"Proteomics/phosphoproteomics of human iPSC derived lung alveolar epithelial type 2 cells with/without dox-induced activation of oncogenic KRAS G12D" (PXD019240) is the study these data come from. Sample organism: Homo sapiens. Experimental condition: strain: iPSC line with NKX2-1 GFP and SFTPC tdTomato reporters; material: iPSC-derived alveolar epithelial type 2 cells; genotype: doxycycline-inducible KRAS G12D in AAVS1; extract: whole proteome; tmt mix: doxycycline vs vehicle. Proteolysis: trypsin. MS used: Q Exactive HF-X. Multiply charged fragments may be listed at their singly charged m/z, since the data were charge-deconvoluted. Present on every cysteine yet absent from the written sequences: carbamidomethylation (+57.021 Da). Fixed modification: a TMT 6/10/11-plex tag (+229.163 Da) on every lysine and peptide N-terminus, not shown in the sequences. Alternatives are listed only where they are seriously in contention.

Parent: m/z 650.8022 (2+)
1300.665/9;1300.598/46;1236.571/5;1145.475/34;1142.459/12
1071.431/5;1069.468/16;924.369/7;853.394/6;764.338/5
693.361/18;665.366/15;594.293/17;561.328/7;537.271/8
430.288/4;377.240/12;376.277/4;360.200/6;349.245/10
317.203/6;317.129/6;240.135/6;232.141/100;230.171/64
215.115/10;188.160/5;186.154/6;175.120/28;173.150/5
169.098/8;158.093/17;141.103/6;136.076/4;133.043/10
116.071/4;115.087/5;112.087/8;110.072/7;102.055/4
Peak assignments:
R-NH3 immonium: 112.09
C(cam) immonium: 133.04
y_1-NH3: 158.09
y_1: 175.12
y_2-NH3: 215.12
cleaved tag: 230.17
y_2: 232.14
internal-CGV: 317.13
a_1: 349.25
b_1: 377.24
b_2: 537.27
b_3: 594.29
a_4: 665.37
b_4: 693.36
y_7: 764.34
b_5: 853.39
y_8: 924.37
b_7: 1069.47
prec: 1300.60
Best candidate: FCGVCTDGR
ID confidence: 99%
Modifications: only the fixed ones
Molecular formula: C50[13C]4H86N15[15N]O17S2
Calculated monoisotopic mass: 1299.5903 Da
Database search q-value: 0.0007
Protein match: CCN family member 2 (CCN2, P29279)
Protein positions: 283-291
Species: Homo sapiens
Observed mass: 1299.590 Da